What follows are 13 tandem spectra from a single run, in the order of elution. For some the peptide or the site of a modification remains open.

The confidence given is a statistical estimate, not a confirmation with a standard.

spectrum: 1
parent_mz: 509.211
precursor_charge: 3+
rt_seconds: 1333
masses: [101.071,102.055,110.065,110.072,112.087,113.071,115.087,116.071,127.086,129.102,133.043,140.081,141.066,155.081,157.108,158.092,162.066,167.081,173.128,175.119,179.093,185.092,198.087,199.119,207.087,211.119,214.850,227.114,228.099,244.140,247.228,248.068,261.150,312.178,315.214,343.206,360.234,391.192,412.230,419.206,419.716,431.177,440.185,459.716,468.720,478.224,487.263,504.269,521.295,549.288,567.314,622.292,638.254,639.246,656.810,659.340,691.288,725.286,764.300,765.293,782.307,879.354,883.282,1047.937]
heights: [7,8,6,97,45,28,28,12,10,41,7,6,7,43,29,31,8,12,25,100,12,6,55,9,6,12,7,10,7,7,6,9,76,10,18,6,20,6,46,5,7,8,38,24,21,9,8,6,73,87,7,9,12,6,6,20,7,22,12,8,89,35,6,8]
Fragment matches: 175.119 (y1), 391.192 (y3), 478.224 (y4), 638.254 (y5), 725.286 (y6), 782.307 (y7), 879.354 (y8), 440.185 (y8++), 244.140 (b2), 343.206 (b3), 157.108 (y1-H2O), 158.092 (y1-NH3), 764.300 (y7-H2O), 431.177 (y8-H2O++), 227.114 (b2-NH3), 412.230 (b4-H3PO4), 549.288 (b5-H3PO4), 315.214 (a3), 127.086 (int(PG-CO)), 155.081 (int(PG)), 248.068 (int(SC[+57.0215])), 102.055 (imm. E), 110.072 (imm. H), 112.087 (imm. R-NH3), 133.043 (imm. C(cam))
Possible identities:
  RSVS[+79.9663]HPGSC[+57.0215]SSER | secure, 98%

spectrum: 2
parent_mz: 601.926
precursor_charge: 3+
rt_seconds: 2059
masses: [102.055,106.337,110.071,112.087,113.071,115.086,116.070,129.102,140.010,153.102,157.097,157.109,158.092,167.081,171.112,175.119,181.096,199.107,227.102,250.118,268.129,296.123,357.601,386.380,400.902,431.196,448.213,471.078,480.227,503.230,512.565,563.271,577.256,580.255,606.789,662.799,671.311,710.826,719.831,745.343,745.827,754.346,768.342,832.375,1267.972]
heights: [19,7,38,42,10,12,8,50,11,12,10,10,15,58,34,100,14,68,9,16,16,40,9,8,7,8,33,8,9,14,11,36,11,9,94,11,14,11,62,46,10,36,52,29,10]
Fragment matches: 175.119 (y1), 448.213 (y4), 577.256 (y5), 745.343 (y7), 832.375 (y8), 563.271 (y10++), 606.789 (y11++), 671.311 (y12++), 719.831 (y13++), 480.227 (y13+++), 199.107 (b2), 157.109 (y1-H2O), 158.092 (y1-NH3), 662.799 (y12-NH3++), 710.826 (y13-H2O++), 754.346 (y14-H3PO4++), 181.096 (b2-H2O), 268.129 (b3-H3PO4), 171.112 (a2), 227.102 (int(PE)), 102.055 (imm. E), 110.071 (imm. H), 112.087 (imm. R-NH3)
Possible identities:
  TPS[+79.9663]PESHRSPAEGSER | secure, 99%

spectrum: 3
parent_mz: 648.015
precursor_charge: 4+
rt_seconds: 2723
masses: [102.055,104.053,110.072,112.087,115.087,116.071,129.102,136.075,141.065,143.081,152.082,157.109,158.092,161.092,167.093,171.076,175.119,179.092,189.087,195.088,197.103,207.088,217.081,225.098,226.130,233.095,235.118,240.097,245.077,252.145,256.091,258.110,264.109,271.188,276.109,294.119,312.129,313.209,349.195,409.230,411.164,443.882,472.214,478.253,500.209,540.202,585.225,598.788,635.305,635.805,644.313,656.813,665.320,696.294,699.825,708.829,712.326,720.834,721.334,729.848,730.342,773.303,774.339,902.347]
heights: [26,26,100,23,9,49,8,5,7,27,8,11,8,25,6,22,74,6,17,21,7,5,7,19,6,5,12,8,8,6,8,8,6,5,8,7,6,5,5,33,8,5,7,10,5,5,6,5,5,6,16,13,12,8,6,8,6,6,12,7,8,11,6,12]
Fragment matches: 175.119 (y1), 409.230 (y3), 189.087 (b2), 500.209 (b5), 773.303 (b8), 902.347 (b9), 157.109 (y1-H2O), 158.092 (y1-NH3), 478.253 (y4-H3PO4), 665.320 (y11-H3PO4++), 729.848 (y12-H3PO4++), 171.076 (b2-H2O), 258.110 (b3-H2O), 161.092 (a2), 472.214 (a5), 167.093 (int(HG-CO)), 195.088 (int(HG)), 197.103 (int(SH-CO)), 207.088 (int(SH-H2O)), 217.081 (int(TD)), 225.098 (int(SH)), 235.118 (int(PH)), 245.077 (int(DE)), 294.119 (int(SSH-H2O)), 312.129 (int(SSH)), 411.164 (int(HGTD)), 102.055 (imm. E), 104.053 (imm. M), 110.072 (imm. H), 112.087 (imm. R-NH3), 136.075 (imm. Y)
Possible identities:
  STSSHGTDEMESSSYRDRS[+79.9663]PHR | uncertain, 60%
  STSSHGTDEMES[+79.9663]SSYRDRSPHR | outside chance, 10%
  STSSHGTDEMESS[+79.9663]SYRDRSPHR | outside chance, 10%
  STSSHGTDEMESSS[+79.9663]YRDRSPHR | outside chance, 5%

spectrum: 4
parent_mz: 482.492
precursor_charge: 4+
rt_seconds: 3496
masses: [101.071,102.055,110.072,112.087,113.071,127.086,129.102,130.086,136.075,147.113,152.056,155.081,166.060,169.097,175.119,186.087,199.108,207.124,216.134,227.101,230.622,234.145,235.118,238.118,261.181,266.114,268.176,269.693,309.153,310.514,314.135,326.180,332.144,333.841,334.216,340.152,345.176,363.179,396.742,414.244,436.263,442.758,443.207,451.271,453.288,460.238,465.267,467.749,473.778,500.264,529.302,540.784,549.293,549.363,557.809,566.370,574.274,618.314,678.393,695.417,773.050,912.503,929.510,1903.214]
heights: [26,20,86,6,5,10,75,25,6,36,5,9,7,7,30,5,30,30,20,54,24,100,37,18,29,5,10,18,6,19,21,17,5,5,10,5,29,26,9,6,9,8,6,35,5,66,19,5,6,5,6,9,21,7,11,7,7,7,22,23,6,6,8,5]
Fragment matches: 147.113 (y1), 234.145 (y2), 460.238 (y4), 230.622 (y4++), 618.314 (y6), 129.102 (y1-H2O), 130.086 (y1-NH3), 216.134 (y2-H2O), 345.176 (y3-H2O), 443.207 (y4-NH3), 268.176 (b2-NH3), 453.288 (b4-H3PO4), 566.370 (b5-H3PO4), 695.417 (b6-H3PO4), 396.742 (b7-H3PO4++), 465.267 (b8-H3PO4++), 529.302 (b9-H3PO4++), 557.809 (b10-H3PO4++), 127.086 (int(GP-CO)), 155.081 (int(GP)), 186.087 (int(QG)), 199.108 (int(TP)), 207.124 (int(PH-CO)), 227.101 (int(EP)), 235.118 (int(PH)), 314.135 (int(PES)), 363.179 (int(PHQ)), 574.274 (int(PHQGPG)), 101.071 (imm. Q), 102.055 (imm. E), 110.072 (imm. H), 112.087 (imm. R-NH3)
Possible identities:
  KRVS[+79.9663]LEPHQGPGTPESK | secure, 99%

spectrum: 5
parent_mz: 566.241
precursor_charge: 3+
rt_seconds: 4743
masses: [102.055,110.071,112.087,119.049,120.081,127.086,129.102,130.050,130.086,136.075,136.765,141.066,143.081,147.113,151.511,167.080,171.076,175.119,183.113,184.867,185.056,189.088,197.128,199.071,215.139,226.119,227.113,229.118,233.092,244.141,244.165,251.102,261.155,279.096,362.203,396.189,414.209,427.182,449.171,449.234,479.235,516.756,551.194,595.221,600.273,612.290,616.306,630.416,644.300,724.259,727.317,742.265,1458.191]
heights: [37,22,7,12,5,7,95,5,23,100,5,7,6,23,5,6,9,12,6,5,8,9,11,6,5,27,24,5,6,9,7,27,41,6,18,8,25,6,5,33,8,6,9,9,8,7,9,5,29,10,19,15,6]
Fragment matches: 147.113 (y1), 261.155 (y2), 362.203 (y3), 449.234 (y4), 612.290 (y5), 727.317 (y6), 244.141 (b2), 742.265 (b6), 129.102 (y1-H2O), 130.086 (y1-NH3), 227.113 (b2-NH3), 414.209 (b4-H3PO4), 595.221 (b5-H2O), 644.300 (b6-H3PO4), 724.259 (b6-H2O), 171.076 (int(ST-H2O)), 189.088 (int(ST)), 229.118 (int(LD)), 233.092 (int(YS-H2O)), 251.102 (int(YS)), 279.096 (int(DY)), 102.055 (imm. E), 112.087 (imm. R-NH3), 136.075 (imm. Y)
Possible identities:
  SRS[+79.9663]TTELDDYSTNK | favoured, 80%
  SRST[+79.9663]TELDDYSTNK | outside chance, 20%

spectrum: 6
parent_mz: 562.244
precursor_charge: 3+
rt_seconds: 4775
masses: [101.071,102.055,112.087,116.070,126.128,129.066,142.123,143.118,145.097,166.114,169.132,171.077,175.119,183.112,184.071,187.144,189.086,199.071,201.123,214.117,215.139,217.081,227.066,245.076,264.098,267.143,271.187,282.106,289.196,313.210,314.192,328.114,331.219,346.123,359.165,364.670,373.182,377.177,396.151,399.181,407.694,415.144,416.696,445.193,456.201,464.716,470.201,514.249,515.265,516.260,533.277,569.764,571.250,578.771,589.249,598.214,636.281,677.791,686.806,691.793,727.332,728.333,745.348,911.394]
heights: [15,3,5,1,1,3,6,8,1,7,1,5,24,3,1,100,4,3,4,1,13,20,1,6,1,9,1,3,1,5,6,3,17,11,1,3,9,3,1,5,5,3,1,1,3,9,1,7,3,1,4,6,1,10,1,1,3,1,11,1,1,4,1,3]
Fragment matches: 175.119 (y1), 331.219 (y2), 166.114 (y2++), 533.277 (y4), 267.143 (y4++), 373.182 (y6++), 215.139 (b2), 313.210 (y2-H2O), 314.192 (y2-NH3), 515.265 (y4-H2O), 728.333 (y6-NH3), 364.670 (y6-NH3++), 407.694 (y7-H3PO4++), 464.716 (y8-H3PO4++), 514.249 (y9-H3PO4++), 578.771 (y10-H3PO4++), 636.281 (y11-H3PO4++), 686.806 (y12-H3PO4++), 187.144 (a2), 189.086 (int(TD-CO)), 199.071 (int(TD-H2O)), 214.117 (int(VN)), 217.081 (int(TD)), 227.066 (int(DE-H2O)), 245.076 (int(DE)), 328.114 (int(TDE-H2O)), 346.123 (int(TDE)), 359.165 (int(SDR)), 415.144 (int(PDSD)), 445.193 (int(TDEV)), 571.250 (int(PDSDR)), 102.055 (imm. E), 112.087 (imm. R-NH3)
Possible identities:
  TLTDEVNS[+79.9663]PDSDRR | secure, 99%

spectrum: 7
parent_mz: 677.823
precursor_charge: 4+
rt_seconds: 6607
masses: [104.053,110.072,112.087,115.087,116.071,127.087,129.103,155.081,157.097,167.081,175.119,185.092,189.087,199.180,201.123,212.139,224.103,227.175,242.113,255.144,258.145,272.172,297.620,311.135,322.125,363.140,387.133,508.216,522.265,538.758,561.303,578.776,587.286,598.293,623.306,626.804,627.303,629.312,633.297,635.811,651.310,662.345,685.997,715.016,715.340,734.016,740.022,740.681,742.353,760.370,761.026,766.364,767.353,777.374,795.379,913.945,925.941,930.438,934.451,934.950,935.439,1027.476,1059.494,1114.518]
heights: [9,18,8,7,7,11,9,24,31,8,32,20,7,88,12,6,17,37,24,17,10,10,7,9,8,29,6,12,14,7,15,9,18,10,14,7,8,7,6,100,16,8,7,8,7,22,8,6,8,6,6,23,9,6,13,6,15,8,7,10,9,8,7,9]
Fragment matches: 175.119 (y1), 272.172 (y2), 522.265 (y4), 651.310 (y5), 538.758 (y9++), 587.286 (y10++), 635.811 (y11++), 227.175 (b2), 255.144 (y2-NH3), 633.297 (y5-H2O), 1059.494 (y9-NH3), 578.776 (y10-NH3++), 626.804 (y11-H2O++), 627.303 (y11-NH3++), 934.451 (y17-H3PO4++), 199.180 (a2), 127.087 (int(PG-CO)), 155.081 (int(PG)), 157.097 (int(SP-CO)), 167.081 (int(SP-H2O)), 185.092 (int(SP)), 189.087 (int(ST)), 201.123 (int(IS)), 224.103 (int(SPG-H2O)), 242.113 (int(SPG)), 112.087 (imm. R-NH3), 934.950 (y17-H3PO4++ 13C)
Possible identities:
  IISPGSSTPSSTRS[+79.9663]PPPGRDESYPR | uncertain, 50%
  IISPGSSTPS[+79.9663]STRSPPPGRDESYPR | outside chance, 10%
  IISPGSSTPSS[+79.9663]TRSPPPGRDESYPR | outside chance, 10%
  IISPGSST[+79.9663]PSSTRSPPPGRDESYPR | outside chance, 5%

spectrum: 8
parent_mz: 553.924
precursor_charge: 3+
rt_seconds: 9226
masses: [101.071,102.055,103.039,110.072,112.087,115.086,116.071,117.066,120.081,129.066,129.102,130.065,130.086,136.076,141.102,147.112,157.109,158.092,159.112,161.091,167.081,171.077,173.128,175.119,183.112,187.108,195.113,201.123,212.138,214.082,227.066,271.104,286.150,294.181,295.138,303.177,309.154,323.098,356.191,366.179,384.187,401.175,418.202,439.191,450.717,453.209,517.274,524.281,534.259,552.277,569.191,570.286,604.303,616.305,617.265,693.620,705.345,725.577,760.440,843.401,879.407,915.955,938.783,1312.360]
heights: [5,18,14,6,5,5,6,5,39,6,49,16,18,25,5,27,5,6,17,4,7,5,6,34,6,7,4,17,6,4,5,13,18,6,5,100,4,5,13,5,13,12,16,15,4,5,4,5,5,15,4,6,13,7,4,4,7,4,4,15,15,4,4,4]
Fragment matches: 175.119 (y1), 303.177 (y2), 418.202 (y3), 517.274 (y4), 604.303 (y5), 705.345 (y6), 879.407 (y8), 569.191 (b6), 157.109 (y1-H2O), 158.092 (y1-NH3), 286.150 (y2-NH3), 401.175 (y3-NH3), 214.082 (b3-H3PO4), 271.104 (b4-H3PO4), 384.187 (b5-H3PO4), 570.286 (b7-H3PO4), 117.066 (a2), 101.071 (imm. Q), 112.087 (imm. R-NH3)
Possible identities:
  SGS[+79.9663]GISVISSTSVDQR | uncertain, 50%
  S[+79.9663]GSGISVISSTSVDQR | outside chance, 35%
  SGSGIS[+79.9663]VISSTSVDQR | outside chance, 15%

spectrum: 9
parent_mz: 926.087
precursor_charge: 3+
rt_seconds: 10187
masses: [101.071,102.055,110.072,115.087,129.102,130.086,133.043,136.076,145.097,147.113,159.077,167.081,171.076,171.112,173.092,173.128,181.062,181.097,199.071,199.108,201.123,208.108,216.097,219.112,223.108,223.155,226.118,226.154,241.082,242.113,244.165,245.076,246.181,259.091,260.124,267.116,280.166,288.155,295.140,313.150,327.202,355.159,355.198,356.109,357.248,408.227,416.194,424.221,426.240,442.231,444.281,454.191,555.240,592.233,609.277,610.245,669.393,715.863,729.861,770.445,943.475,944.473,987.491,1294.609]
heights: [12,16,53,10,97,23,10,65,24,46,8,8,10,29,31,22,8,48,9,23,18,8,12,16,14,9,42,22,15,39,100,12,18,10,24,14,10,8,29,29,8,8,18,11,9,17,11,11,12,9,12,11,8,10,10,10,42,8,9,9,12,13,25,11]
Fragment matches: 147.113 (y1), 244.165 (y2), 357.248 (y3), 444.281 (y4), 669.393 (y6), 770.445 (y7), 987.491 (y9), 1294.609 (y12), 173.092 (b2), 260.124 (b3), 129.102 (y1-H2O), 130.086 (y1-NH3), 226.154 (y2-H2O), 242.113 (b3-H2O), 355.198 (b4-H2O), 442.231 (b5-H2O), 145.097 (a2), 288.155 (int(SIS)), 295.140 (int(PQS-H2O)), 313.150 (int(PQS)), 101.071 (imm. Q), 102.055 (imm. E), 133.043 (imm. C(cam)), 136.076 (imm. Y)
Possible identities:
  TASISSS[+79.9663]PSEGTPTVGSYGC[+57.0215]TPQSLPK | outside chance, 35%
  TASISSSPSEGT[+79.9663]PTVGSYGC[+57.0215]TPQSLPK | outside chance, 25%
  TASISSSPSEGTPT[+79.9663]VGSYGC[+57.0215]TPQSLPK | outside chance, 10%
  TASISS[+79.9663]SPSEGTPTVGSYGC[+57.0215]TPQSLPK | outside chance, 5%

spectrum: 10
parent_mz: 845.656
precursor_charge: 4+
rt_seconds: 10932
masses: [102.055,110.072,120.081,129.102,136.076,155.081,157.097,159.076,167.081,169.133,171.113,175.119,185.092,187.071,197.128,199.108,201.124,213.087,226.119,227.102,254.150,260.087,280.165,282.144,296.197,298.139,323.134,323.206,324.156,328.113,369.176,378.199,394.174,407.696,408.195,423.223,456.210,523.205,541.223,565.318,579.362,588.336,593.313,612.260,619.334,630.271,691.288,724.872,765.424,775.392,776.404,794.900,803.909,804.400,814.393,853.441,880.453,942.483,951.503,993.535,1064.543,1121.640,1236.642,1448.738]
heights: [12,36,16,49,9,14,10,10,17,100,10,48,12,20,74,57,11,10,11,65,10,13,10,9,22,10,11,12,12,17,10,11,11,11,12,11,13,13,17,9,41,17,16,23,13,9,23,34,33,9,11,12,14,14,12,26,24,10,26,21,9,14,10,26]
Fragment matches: 175.119 (y1), 579.362 (y4), 765.424 (y6), 880.453 (y7), 993.535 (y8), 1121.640 (y9), 1448.738 (y12), 724.872 (y12++), 775.392 (y13++), 803.909 (y14++), 853.441 (y15++), 951.503 (y17++), 1064.543 (y19++), 187.071 (b2), 630.271 (b7), 794.900 (y14-H2O++), 282.144 (b3-H2O), 369.176 (b4-H2O), 541.223 (b6-H2O), 612.260 (b7-H2O), 102.055 (a1), 159.076 (a2), 260.087 (int(SGD)), 296.197 (int(PVV)), 298.139 (int(APE)), 324.156 (int(PEP)), 328.113 (int(PDD)), 423.223 (int(PEPV)), 456.210 (int(PDDK)), 136.076 (imm. Y)
Possible identities:
  EGLSGDALSS[+79.9663]PSAPEPVVGTPDDKLDADYIKR | uncertain, 60%
  EGLSGDALS[+79.9663]SPSAPEPVVGTPDDKLDADYIKR | outside chance, 15%
  EGLSGDALSSPS[+79.9663]APEPVVGTPDDKLDADYIKR | outside chance, 10%

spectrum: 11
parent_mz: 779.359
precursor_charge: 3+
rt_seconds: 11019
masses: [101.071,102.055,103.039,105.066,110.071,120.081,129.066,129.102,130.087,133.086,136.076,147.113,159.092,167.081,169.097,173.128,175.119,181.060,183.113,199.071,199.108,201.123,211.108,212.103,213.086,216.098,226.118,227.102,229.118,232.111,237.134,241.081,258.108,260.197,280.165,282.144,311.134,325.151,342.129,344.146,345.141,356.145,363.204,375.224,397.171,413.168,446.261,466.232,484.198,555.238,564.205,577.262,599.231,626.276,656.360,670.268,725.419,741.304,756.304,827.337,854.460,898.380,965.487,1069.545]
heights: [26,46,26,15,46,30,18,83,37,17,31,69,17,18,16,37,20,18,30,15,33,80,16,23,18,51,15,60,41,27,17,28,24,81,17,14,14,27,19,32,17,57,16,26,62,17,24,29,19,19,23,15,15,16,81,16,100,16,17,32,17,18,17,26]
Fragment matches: 147.113 (y1), 260.197 (y2), 375.224 (y3), 446.261 (y4), 229.118 (b2), 344.146 (b3), 756.304 (b7), 827.337 (b8), 898.380 (b9), 129.102 (y1-H2O), 130.087 (y1-NH3), 725.419 (y7-H3PO4), 854.460 (y8-H3PO4), 1069.545 (y10-H3PO4), 211.108 (b2-H2O), 201.123 (a2), 258.108 (int(EGA)), 342.129 (int(EDP)), 345.141 (int(SQE)), 356.145 (int(PEE)), 413.168 (int(PEEG)), 555.238 (int(PEEGAA)), 564.205 (int(PS[+79.9663]LAD)), 101.071 (imm. Q), 102.055 (imm. E)
Possible identities:
  VEDPEEGAAASISQEPS[+79.9663]LADIK | probable, 90%
  VEDPEEGAAASIS[+79.9663]QEPSLADIK | outside chance, 5%

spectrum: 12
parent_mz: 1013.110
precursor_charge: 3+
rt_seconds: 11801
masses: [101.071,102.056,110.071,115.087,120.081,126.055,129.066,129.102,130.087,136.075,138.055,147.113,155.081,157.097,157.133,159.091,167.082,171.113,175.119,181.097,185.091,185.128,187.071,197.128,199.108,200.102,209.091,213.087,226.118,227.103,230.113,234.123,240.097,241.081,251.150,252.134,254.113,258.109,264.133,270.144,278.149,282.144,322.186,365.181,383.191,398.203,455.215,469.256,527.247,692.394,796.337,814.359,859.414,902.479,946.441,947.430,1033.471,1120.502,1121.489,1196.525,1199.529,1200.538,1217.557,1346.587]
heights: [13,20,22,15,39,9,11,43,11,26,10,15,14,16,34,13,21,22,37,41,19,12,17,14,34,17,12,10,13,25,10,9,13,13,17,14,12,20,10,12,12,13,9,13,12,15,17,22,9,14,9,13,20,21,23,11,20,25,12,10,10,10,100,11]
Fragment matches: 175.119 (y1), 322.186 (y2), 469.256 (y3), 859.414 (y7), 946.441 (y8), 1033.471 (y9), 1120.502 (y10), 1217.557 (y11), 1346.587 (y12), 185.128 (b2), 1200.538 (y11-NH3), 814.359 (b9-H3PO4), 157.133 (a2), 252.134 (int(PTA-H2O)), 264.133 (int(PPS-H2O)), 270.144 (int(PTA)), 282.144 (int(PPS)), 383.191 (int(PPST)), 398.203 (int(PTAQ)), 527.247 (int(PTAQE)), 101.071 (imm. Q), 102.056 (imm. E), 120.081 (imm. F)
Possible identities:
  AIGSGESET[+79.9663]PPSTPTAQEPSSSGGFEFFR | outside chance, 30%
  AIGS[+79.9663]GESETPPSTPTAQEPSSSGGFEFFR | outside chance, 15%
  AIGSGES[+79.9663]ETPPSTPTAQEPSSSGGFEFFR | outside chance, 15%
  AIGSGESETPPST[+79.9663]PTAQEPSSSGGFEFFR | outside chance, 15%

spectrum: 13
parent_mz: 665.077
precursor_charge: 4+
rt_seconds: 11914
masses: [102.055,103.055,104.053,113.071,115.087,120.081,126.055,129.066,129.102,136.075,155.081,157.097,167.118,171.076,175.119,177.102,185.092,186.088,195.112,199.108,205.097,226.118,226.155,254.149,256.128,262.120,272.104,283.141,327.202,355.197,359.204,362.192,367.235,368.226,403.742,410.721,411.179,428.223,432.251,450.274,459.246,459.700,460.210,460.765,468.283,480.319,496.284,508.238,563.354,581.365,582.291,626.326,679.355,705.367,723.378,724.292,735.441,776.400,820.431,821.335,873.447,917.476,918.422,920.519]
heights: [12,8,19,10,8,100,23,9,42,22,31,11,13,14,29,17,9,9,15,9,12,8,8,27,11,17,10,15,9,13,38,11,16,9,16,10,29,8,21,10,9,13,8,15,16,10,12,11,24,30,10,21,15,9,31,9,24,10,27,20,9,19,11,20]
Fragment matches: 175.119 (y1), 359.204 (y3), 724.292 (y6), 411.179 (y7++), 918.422 (y8), 459.700 (y8++), 508.238 (y9++), 199.108 (b2), 256.128 (b3), 355.197 (b4), 468.283 (b5), 581.365 (b6), 735.441 (b8), 920.519 (b11), 428.223 (y4-H3PO4), 626.326 (y6-H3PO4), 723.378 (y7-H3PO4), 362.192 (y7-H3PO4++), 820.431 (y8-H3PO4), 410.721 (y8-H3PO4++), 917.476 (y9-H3PO4), 459.246 (y9-H3PO4++), 450.274 (b5-H2O), 563.354 (b6-H2O), 327.202 (a4), 129.066 (int(GA)), 129.102 (int(GV-CO)), 155.081 (int(PG)), 157.097 (int(GV)), 167.118 (int(PP-CO)), 177.102 (int(GF-CO)), 185.092 (int(SP)), 186.088 (int(GAG)), 195.112 (int(PP)), 205.097 (int(GF)), 226.118 (int(PGA)), 254.149 (int(PGV)), 262.120 (int(GFG)), 283.141 (int(PGAG)), 367.235 (int(PGVL)), 480.319 (int(PGVLL)), 104.053 (imm. M), 120.081 (imm. F)
Possible identities:
  TPGVLLPGAGGAAGFGMTSPPPPTS[+79.9663]PSR | secure, 98%

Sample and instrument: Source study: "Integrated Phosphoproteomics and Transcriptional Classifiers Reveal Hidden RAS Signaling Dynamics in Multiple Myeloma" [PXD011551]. Sample origin: Homo sapiens. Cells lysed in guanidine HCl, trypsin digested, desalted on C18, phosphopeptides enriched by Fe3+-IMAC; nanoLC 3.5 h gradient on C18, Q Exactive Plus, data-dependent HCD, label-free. The peptides result from digestion with trypsin. Mass spectrometer: Q Exactive Plus. Fragmentation method: HCD.